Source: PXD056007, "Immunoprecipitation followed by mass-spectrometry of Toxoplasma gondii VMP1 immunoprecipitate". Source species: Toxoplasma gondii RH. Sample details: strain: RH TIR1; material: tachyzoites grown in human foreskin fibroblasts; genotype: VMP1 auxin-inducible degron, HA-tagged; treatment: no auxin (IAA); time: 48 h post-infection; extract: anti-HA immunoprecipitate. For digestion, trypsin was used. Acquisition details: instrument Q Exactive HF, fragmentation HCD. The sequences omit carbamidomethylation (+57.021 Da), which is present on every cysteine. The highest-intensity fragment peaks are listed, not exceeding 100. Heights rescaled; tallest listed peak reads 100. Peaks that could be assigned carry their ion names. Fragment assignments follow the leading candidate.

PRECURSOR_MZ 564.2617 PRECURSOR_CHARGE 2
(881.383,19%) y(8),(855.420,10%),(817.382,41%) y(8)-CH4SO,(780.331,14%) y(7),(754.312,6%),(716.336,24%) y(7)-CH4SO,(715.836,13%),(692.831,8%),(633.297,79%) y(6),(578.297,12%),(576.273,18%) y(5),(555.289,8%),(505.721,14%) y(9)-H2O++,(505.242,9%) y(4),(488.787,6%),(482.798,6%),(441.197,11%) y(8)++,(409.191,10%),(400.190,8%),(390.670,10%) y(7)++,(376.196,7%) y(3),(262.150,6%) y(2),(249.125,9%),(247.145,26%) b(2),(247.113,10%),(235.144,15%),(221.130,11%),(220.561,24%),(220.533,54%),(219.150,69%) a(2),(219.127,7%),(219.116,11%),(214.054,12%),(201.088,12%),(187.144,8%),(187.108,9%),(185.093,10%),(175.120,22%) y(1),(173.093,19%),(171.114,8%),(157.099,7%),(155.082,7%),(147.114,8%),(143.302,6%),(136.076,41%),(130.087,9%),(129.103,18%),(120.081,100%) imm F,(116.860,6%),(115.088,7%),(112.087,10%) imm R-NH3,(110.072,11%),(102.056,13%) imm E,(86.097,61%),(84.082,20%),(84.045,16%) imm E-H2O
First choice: VFTM[Oxidation]GAENSR
P(correct): 0.99
Modifications: oxidation on M4
Calculated mass: 1126.5077 Da
Precursor error: +1.0 ppm
Share of listed intensity explained: 50%
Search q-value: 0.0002